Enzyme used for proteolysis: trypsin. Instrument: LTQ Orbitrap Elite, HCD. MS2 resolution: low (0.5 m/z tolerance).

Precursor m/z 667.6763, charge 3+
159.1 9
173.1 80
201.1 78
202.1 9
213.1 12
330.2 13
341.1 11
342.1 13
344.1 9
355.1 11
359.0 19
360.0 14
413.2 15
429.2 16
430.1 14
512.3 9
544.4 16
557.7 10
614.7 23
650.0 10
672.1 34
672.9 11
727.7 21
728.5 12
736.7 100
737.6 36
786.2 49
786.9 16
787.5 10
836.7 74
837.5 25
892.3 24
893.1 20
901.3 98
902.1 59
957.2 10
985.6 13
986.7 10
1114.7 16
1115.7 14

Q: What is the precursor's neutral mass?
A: 2000.007 Da [(m/z − 1.00728) × 3].

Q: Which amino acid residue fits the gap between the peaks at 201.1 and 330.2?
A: The interval measures 129.1 and matches glutamate (E), residue mass 129.0.

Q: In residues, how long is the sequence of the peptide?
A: Its length is 17 residues.

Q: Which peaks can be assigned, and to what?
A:
y4: 544.4
y8: 985.6
y9 +E: 1114.7
y9++: 557.7
y10++ +I: 614.7
y11++ +D: 672.1
y12++ +E: 736.7
y13++ +V: 786.2
y14++ +T: 836.7
y15++ +E: 901.3
b2 +AE: 201.1
b3 +E: 330.2
y12-H2O++: 727.7
b4-H2O: 413.2
b5-H2O: 512.3
a2: 173.1
y8 isotope: 986.7
y9 isotope: 1115.7

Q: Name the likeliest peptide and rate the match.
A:
- AEETVEDIENDIVRIQK (confidence 0.99)

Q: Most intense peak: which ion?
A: What appears at m/z 736.7 is y12++, namely the last 12 residues (EDIENDIVRIQK), charge 2+.

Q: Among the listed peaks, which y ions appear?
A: y4, y8, y9, y10, y11, y12, y13, y14 and y15.